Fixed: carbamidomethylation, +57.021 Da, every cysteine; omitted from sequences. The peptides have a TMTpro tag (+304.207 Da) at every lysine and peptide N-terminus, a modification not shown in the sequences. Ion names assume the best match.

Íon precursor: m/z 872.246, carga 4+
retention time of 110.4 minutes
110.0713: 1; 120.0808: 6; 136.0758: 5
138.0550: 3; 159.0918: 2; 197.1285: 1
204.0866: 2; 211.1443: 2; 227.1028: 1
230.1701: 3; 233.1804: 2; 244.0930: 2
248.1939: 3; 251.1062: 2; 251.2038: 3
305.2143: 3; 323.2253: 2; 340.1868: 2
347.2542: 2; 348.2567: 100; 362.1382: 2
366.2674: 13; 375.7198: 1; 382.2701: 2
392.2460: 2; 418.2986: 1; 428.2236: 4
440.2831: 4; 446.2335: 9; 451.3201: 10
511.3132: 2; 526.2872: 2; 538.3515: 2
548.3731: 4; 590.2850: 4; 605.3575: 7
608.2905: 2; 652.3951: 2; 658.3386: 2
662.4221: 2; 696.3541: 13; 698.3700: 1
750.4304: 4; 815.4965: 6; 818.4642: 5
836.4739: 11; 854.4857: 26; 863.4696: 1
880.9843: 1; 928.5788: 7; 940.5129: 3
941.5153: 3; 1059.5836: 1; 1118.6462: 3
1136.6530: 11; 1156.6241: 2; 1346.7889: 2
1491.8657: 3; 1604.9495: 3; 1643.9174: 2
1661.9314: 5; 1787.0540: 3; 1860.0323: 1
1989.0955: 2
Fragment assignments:
451.3201  y1
538.3515  y2
652.3951  y3
1059.5836  y6
605.3575  b4
815.4965  b6
928.5788  b7
348.2567  a1
211.1443  internal PL
227.1028  internal PE
340.1868  internal LPE
120.0808  imm. F
136.0758  imm. Y
305.2143  intact tag
Leading candidate: AASAPLLPEVEAYLQLLMVIFLM(+15.99)NSK (prob. 85%)
Elemental formula: C149[13C]14H267N31[15N]4O43S2
Calculated mass: 3484.9575 Da
Bonds covered: 7 of 25
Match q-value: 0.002
Taxon: Rattus norvegicus
Measured neutral mass: 3484.955 Da
Order not shown by the fragments: A1-A4, P5-L6, P8-I20, F21-M23

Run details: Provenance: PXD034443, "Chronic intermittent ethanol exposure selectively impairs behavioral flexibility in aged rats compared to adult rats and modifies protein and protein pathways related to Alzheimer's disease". The sample originates from Rattus norvegicus. Sample details: material: hippocampus; time: young adult (8 weeks old at start); tmt mix: ethanol gavage and water gavage rats; fraction: 6. The proteins had been digested by trypsin. Instrument: Q Exactive HF.